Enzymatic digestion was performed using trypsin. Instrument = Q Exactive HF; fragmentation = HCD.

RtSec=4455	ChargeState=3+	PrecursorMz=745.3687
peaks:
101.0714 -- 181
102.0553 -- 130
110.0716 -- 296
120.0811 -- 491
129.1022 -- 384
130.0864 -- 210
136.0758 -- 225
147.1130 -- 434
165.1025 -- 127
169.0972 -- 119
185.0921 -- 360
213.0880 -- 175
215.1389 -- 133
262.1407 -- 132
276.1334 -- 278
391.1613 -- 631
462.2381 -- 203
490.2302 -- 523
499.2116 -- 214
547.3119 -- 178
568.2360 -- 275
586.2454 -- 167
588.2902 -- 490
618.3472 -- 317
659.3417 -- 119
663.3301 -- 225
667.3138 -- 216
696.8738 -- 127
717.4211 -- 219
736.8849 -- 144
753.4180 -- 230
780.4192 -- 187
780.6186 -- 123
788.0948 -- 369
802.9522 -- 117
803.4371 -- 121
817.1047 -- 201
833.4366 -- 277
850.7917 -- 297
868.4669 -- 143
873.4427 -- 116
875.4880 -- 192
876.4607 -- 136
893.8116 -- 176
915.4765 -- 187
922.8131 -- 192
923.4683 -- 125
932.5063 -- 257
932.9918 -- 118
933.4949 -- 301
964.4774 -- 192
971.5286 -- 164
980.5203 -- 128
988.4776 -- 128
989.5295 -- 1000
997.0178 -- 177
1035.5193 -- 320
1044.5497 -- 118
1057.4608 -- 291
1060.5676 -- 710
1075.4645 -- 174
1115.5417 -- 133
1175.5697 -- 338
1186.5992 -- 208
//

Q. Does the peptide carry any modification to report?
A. No, none.

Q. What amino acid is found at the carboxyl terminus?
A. Lysine, K.

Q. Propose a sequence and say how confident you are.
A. FQDVPSAGGESVAGGGTVATALDK
Confidence in the match: very strong
Next best: none

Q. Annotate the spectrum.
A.
Imm-Q	101.0714
Imm-E	102.0553
Imm-F	120.0811
y1-H2O	129.1022
y1-NH3	130.0864
y1	147.1130
internal-PS	185.0921
y2	262.1407
b2	276.1334
b3	391.1613
a4	462.2381
b4	490.2302
y5	547.3119
y6	618.3472
y7	717.4211
y9	875.4880
y10-NH3	915.4765
y10	932.5063
y11-H2O	971.5286
y11	989.5295
b11-H2O	1057.4608
y12	1060.5676
b11	1075.4645
Apparently also in the isolation window: ADIGVAMGIAGSDVSK/2 at m/z 745.88, with y7 663.3301, y9 833.4366, y10 964.4774, y11 1035.5193